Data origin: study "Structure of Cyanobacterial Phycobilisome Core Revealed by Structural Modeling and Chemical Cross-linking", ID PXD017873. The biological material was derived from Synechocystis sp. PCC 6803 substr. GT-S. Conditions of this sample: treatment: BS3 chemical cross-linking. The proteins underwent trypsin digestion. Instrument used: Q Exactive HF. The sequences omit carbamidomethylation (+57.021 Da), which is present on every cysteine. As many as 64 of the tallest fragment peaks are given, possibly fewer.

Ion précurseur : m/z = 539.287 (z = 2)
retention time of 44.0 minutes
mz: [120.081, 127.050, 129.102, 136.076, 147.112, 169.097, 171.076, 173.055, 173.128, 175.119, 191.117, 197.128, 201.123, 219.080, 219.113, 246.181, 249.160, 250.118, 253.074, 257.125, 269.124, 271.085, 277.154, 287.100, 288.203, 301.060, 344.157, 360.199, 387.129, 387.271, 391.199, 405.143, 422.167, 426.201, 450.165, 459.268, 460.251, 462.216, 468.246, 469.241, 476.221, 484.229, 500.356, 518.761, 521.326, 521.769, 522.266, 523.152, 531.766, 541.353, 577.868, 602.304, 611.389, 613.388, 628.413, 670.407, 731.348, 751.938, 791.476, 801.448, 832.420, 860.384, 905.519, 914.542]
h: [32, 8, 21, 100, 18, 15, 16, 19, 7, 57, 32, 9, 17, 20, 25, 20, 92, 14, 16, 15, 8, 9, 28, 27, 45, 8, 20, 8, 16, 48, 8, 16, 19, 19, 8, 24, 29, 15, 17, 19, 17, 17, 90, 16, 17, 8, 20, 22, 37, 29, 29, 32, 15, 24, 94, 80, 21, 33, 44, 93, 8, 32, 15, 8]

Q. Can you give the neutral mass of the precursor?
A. A neutral mass of 1076.559 Da follows from (m/z − 1.00728) × 2.

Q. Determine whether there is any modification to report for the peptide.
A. Nope.

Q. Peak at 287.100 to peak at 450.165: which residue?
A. They sit 163.065 apart, and that matches tyrosine (Y) (residue mass 163.063).

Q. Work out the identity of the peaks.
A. 175.119 -> y1 +R, 288.203 -> y2 +L, 387.271 -> y3 +V, 500.356 -> y4 +L, 628.413 -> y5 +Q, 791.476 -> y6 +Y, 905.519 -> y7 +N, 173.055 -> b2 +GD, 287.100 -> b3 +N, 450.165 -> b4 +Y, 611.389 -> y5-NH3, 422.167 -> a4, 136.076 -> Imm-Y

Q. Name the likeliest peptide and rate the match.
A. GDNYQLVLR [0.99]

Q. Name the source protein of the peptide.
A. DNA-directed RNA polymerase subunit beta' (rpoC2, P73334), residues 931 to 939.

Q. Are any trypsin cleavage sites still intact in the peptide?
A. Missed cleavages: none.

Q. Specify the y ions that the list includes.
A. y1, y2, y3, y4, y5, y6 and y7.

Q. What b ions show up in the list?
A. b2, b3 and b4.